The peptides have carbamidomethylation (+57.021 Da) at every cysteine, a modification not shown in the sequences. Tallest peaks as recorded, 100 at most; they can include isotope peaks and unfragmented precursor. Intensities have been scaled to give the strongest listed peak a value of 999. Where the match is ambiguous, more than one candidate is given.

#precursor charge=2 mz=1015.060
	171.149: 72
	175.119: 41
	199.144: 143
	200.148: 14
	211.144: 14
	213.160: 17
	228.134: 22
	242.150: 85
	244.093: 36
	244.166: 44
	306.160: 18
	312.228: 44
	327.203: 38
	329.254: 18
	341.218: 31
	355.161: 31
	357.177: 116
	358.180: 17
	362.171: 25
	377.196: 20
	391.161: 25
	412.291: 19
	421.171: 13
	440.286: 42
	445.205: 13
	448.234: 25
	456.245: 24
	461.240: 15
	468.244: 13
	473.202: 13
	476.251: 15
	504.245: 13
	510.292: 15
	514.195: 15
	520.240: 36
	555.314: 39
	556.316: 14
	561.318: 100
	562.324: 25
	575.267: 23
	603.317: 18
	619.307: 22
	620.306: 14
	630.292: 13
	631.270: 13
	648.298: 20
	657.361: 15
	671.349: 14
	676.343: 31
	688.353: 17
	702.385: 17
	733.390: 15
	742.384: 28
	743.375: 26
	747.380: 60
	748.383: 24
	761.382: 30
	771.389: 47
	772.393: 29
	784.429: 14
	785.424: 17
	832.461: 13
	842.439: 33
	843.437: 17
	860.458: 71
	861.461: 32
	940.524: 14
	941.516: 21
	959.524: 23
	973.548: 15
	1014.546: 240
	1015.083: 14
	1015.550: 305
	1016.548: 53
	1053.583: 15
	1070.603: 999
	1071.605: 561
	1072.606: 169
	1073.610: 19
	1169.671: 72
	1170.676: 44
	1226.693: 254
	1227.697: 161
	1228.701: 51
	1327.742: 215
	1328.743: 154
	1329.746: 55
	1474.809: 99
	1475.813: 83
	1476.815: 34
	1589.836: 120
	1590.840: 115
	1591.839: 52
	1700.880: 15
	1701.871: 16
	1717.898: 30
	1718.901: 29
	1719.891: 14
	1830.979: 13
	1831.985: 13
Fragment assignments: 175.12 y1 +R, 306.16 y2 +M, 377.20 y3 +A, 448.23 y4 +A, 561.32 y5 +L, 676.34 y6 +D, 747.38 y7 +A, 973.55 y9 +LL, 1070.60 y10 +P, 1226.69 y12 +GV, 1327.74 y13 +T, 1474.81 y14 +F, 1589.84 y15 +D, 1717.90 y16 +Q, 1830.98 y17 +L, 199.14 b2 +VV, 312.23 b3 +L, 440.29 b4 +Q, 555.31 b5 +D, 702.39 b6 +F, 860.46 b8 +TG, 959.52 b9 +V, 1053.58 y10-NH3, 1700.88 y16-NH3, 785.42 b7-H2O, 842.44 b8-H2O, 941.52 b9-H2O, 171.15 a2, 412.29 a4, 832.46 a8, 211.14 int. PL, 213.16 int. VL, 242.15 int. LQ, 244.09 int. QD, 341.22 int. VLQ, 357.18 int. LQD, 391.16 int. QDF, 421.17 int. DFTG, 456.25 int. VLQD, 504.25 int. LQDF, 510.29 int. PLLAD, 200.15 b2 iso1, 358.18 int. LQD iso1, 556.32 b5 iso1, 562.32 y5 iso1, 748.38 y7 iso1, 843.44 b8-H2O iso1, 861.46 b8 iso1, 1071.61 y10 iso1, 1072.61 y10 iso2, 1073.61 y10 iso3, 1227.70 y12 iso1, 1228.70 y12 iso2, 1328.74 y13 iso1, 1329.75 y13 iso2, 1475.81 y14 iso1, 1476.82 y14 iso2, 1590.84 y15 iso1, 1591.84 y15 iso2, 1701.87 y16-NH3 iso1, 1718.90 y16 iso1, 1719.89 y16 iso2, 1831.99 y17 iso1
Shortlist:
#1 VVLQDFTGVPLLADLAAMR | very strong
Modifications: none
Intensity explained: 77%
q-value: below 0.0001
Source protein: Aconitate hydratase (acnA, Q0K8F1)
Residues: 87-105
Taxon: Cupriavidus necator
Observed mass: 2028.105 Da

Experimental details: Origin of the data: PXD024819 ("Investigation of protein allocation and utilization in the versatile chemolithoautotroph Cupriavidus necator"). Material from Cupriavidus necator H16 was analysed. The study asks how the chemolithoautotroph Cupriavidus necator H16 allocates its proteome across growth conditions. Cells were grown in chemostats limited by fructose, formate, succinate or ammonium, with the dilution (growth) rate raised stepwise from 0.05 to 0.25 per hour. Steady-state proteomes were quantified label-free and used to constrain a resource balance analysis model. Sample conditions: strain: H16 (DSM 428); genome: GCA_000009285.2; material: whole cells; setting: chemostat steady state; medium: minimal medium, ammonium limitation (fructose carbon source); dilution rate: 0.20 per hour. Cleaved with trypsin. MS instrument: Q Exactive HF | fragmentation: HCD.